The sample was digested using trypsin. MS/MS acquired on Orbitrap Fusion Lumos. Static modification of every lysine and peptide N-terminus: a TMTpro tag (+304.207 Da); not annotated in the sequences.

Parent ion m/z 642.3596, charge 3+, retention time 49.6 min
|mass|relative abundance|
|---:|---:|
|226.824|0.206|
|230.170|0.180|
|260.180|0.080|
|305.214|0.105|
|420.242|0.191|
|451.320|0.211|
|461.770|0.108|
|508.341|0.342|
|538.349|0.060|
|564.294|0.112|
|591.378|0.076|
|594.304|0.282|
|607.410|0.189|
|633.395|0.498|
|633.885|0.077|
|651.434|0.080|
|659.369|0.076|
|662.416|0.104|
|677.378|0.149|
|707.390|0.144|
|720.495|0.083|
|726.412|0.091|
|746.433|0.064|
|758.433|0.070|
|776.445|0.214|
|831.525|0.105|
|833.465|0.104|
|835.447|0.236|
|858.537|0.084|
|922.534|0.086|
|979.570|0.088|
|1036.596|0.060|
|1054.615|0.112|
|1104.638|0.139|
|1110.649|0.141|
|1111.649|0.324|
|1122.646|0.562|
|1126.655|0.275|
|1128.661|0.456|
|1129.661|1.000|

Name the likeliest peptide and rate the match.
SSDIQPAPVAGM(ox)K
How sure: 98%
Could also be: none in contention

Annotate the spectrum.
y1 at 451.320, y4 at 726.412, y6 at 922.534, y6²⁺ at 461.770, b3 at 594.304, b4 at 707.390, b5 at 835.447, y3-CH4SO at 591.378, y4-CH4SO at 662.416, y6-CH4SO at 858.537, whole tag at 305.214

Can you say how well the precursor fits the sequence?
The computed m/z is 642.3601; the error is therefore -0.8 ppm.